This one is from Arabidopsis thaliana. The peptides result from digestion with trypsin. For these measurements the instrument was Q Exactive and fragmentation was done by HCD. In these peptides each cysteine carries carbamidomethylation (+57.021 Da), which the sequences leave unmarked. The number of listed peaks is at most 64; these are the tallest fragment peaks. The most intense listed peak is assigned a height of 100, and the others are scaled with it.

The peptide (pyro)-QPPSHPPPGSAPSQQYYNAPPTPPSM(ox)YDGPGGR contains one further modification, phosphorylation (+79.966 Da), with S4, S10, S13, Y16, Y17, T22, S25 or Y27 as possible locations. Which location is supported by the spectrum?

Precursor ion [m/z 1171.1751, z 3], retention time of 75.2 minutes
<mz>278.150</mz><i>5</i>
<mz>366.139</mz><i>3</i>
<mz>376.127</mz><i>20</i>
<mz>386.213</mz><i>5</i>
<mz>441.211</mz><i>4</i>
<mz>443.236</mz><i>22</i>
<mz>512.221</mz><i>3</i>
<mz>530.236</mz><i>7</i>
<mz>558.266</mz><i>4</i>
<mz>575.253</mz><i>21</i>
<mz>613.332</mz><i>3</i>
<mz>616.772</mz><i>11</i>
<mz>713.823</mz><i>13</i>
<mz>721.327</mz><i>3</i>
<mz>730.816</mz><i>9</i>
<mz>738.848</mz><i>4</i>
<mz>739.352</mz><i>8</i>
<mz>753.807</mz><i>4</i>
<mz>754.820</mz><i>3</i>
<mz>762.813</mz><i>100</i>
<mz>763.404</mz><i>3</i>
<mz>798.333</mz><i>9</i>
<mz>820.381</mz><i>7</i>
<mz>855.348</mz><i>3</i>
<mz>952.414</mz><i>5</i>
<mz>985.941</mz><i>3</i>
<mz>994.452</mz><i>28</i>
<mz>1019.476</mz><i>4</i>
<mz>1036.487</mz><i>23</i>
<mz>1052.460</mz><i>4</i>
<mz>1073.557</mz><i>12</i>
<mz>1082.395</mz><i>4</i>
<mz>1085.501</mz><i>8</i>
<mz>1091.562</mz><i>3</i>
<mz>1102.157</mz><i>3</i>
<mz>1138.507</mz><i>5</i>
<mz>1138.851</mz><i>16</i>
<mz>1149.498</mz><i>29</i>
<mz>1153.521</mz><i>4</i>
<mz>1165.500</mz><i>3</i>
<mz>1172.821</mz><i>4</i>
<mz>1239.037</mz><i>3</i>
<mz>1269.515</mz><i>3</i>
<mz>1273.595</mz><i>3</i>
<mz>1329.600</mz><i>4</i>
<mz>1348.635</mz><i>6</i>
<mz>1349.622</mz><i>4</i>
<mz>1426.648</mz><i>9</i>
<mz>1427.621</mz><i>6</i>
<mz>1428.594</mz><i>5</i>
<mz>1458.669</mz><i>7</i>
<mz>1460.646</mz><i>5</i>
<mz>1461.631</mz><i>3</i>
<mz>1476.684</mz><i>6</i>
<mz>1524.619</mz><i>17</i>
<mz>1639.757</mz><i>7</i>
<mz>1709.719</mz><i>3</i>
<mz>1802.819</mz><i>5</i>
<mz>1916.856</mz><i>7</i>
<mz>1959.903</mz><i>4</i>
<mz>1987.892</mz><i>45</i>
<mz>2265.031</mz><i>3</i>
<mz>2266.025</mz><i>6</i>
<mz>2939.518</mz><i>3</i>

Site = T22; peptide = (pyro)-QPPSHPPPGSAPSQQYYNAPPT(ph)PPSM(ox)YDGPGGR. Looking at y11++ at 575.253 and y11 at 1149.498, the match is with T22, not with S25. y14++ at 762.813, b19++ at 994.452 and b19 at 1987.892 can be explained by T22 but not by Y17. Fits T22, not Y27: y11++ at 575.253, y7 at 721.327 and y11 at 1149.498.

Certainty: 0.99
Marked peaks: 762.81 -> y14++; 1987.89 -> b19; 1149.50 -> y11; 994.45 -> b19++; 1036.49 -> b11; 443.24 -> y5; 575.25 -> y11++; 376.13 -> internal PPT(ph); 1524.62 -> y14; 1138.85 -> p-H3PO4+++ iso1; 713.82 -> y14-H3PO4++; 616.77 -> y12-H3PO4++; 798.33 -> y15++; 1426.65 -> y14-H3PO4; 730.82 -> y14-CH4SO++; 1085.50 -> y11-CH4SO; 1458.67 -> b15-H2O; 820.38 -> b16++; 1639.76 -> b16; 1916.86 -> b18; 530.24 -> b5; 1476.68 -> b15; 1348.64 -> b14; 2266.03 -> b22-H3PO4 iso1; 1802.82 -> b17; 1138.51 -> p-H3PO4+++; 278.15 -> a3; 386.21 -> y4; 1959.90 -> a19; 738.85 -> b15++; 753.81 -> y14-H2O++; 441.21 -> internal PSQQ; 1329.60 -> y13-H3PO4; 558.27 -> y6; 721.33 -> y7; 2265.03 -> b22-H3PO4; 855.35 -> y16++; 512.22 -> b5-H2O; 985.94 -> b19-NH3++; 1273.60 -> b25-H3PO4++; 1165.50 -> p-NH3+++